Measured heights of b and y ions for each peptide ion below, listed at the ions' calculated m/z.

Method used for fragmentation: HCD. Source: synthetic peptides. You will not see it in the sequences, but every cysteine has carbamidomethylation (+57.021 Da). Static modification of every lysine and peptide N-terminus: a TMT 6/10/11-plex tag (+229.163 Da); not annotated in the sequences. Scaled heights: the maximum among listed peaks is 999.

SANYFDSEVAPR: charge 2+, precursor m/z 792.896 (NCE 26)
175.119:60 = y1
272.172:80 = y2
317.202:50 = b1
343.209:50 = y3
388.239:70 = b2
442.277:300 = y4
502.282:40 = b3
658.352:889 = y6
665.346:50 = b4
927.441:999 = b6
1083.510:80 = y9
1143.516:330 = b8
1242.584:150 = b9
1268.591:140 = y11
1313.621:220 = b10

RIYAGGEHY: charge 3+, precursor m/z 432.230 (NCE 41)
182.081:370 = y1
193.639:430 = b1++
250.181:40 = b2++
319.140:430 = y2
331.713:210 = b3++
367.232:150 = b4++
386.271:370 = b1
395.742:729 = b5++
424.253:999 = b6++
488.774:659 = b7++
499.355:80 = b2
562.226:70 = y5
662.419:140 = b3
733.456:80 = b4
790.477:320 = b5
847.499:799 = b6
976.541:130 = b7

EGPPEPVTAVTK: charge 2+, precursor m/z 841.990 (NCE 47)
359.213:999 = b1
376.276:400 = y1
416.234:819 = b2
477.323:450 = y2
513.287:420 = b3
576.392:170 = y3
610.340:30 = b4
647.429:120 = y4
739.382:340 = b5
748.477:130 = y5
836.435:40 = b6
847.545:10 = y6
935.504:40 = b7
944.598:100 = y7
1036.551:30 = b8
1107.588:10 = b9

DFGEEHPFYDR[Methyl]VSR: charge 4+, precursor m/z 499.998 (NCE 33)
175.119:40 = y1
266.172:90 = y4++
345.197:50 = b1
351.854:80 = y8+++
361.219:10 = y3
397.540:40 = y9+++
405.217:40 = y6++
440.555:20 = y10+++
472.719:120 = b6++
478.751:110 = y7++
492.266:30 = b2
527.277:999 = y8++
531.336:10 = y4
549.287:70 = b3
595.807:50 = y9++
660.328:20 = y10++
678.330:160 = b4
733.825:10 = b10++
753.360:20 = y12++
807.372:280 = b5
944.431:20 = b6

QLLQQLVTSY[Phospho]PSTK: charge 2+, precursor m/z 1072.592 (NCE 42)
358.229:999 = b1
376.276:370 = y1
471.313:739 = b2
477.323:200 = y2
564.355:50 = y3
584.397:490 = b3
661.408:669 = y4
712.456:390 = b4
840.514:400 = b5
904.438:60 = y5
953.598:230 = b6
991.470:60 = y6
1052.667:90 = b7
1092.518:70 = y7
1153.714:40 = b8
1191.586:20 = y8

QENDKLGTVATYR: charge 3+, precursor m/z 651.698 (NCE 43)
175.119:999 = y1
338.182:200 = y2
358.229:420 = b1
439.230:140 = y3
487.271:290 = b2
510.267:160 = y4
537.303:480 = b5++
593.845:150 = b6++
601.314:130 = b3
609.336:130 = y5
619.377:330 = y9++
622.356:300 = b7++
672.880:490 = b8++
676.890:50 = y10++
710.383:60 = y6
716.341:609 = b4
722.414:280 = b9++
733.912:60 = y11++
757.933:120 = b10++
767.405:290 = y7
798.433:90 = y12++
808.456:30 = b11++
880.489:170 = y8

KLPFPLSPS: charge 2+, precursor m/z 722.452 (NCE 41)
203.103:629 = y2
290.135:140 = y3
472.820:999 = b4++
500.271:20 = y5
521.347:130 = b5++
577.889:150 = b6++
587.428:490 = b1
621.405:40 = b7++
700.512:250 = b2
797.565:30 = b3
944.633:150 = b4
1154.770:10 = b6

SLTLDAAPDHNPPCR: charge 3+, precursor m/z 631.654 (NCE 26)
175.119:130 = y1
317.202:20 = b1
322.153:20 = y5++
390.682:230 = y6++
430.286:20 = b2
432.202:50 = y3
448.196:20 = y7++
496.722:999 = y8++
529.255:779 = y4
531.334:70 = b3
532.241:130 = y9++
567.759:529 = y10++
625.833:240 = b10++
643.298:300 = y5
644.418:50 = b4
682.854:689 = b11++
731.380:70 = b12++
732.338:20 = y13++
759.445:689 = b5
780.357:100 = y6
830.482:290 = b6
859.922:80 = b14++
895.384:50 = y7
901.519:579 = b7
992.437:460 = y8
1063.474:30 = y9
1113.599:110 = b9

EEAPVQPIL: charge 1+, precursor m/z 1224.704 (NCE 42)
245.186:30 = y2
342.239:20 = y3
359.213:509 = b1
488.255:999 = b2
559.292:480 = b3
656.345:220 = b4
755.414:70 = b5
883.472:30 = b6

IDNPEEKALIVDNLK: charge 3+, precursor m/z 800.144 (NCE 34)
343.254:612 = b1
376.276:999 = y1
458.281:806 = b2
489.360:226 = y2
572.324:322 = b3
603.403:516 = y3
642.864:387 = b7++
669.377:97 = b4
678.382:483 = b8++
718.430:354 = y4
734.924:483 = b9++
736.484:64 = y9++
791.466:322 = b10++
798.419:129 = b5
817.498:387 = y5
841.000:97 = b11++
898.514:354 = b12++
914.053:226 = y12++
927.462:193 = b6
930.582:258 = y6
955.535:129 = b13++
971.075:129 = y13++
1012.077:97 = b14++
1028.588:129 = y14++
1043.666:193 = y7
1114.703:129 = y8

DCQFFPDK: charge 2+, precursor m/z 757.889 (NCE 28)
345.197:230 = b1
376.276:999 = y1
491.303:30 = y2
505.228:90 = b2
588.355:529 = y3
633.286:150 = b3
735.424:190 = y4
780.355:210 = b4
882.492:70 = y5
927.423:210 = b5
1010.551:20 = y6
1139.503:200 = b7
1170.582:40 = y7

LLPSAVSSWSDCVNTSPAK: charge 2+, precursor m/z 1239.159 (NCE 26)
343.254:330 = b1
376.276:210 = y1
456.338:999 = b2
544.366:659 = y3
631.398:210 = y4
711.460:120 = b5
732.445:90 = y5
810.529:270 = b6
846.488:220 = y6
897.561:140 = b7
945.557:60 = y7
984.593:60 = b8
1011.494:150 = y17++
1068.036:100 = y18++
1105.587:190 = y8
1170.672:60 = b9
1307.646:120 = y10
1372.731:140 = b11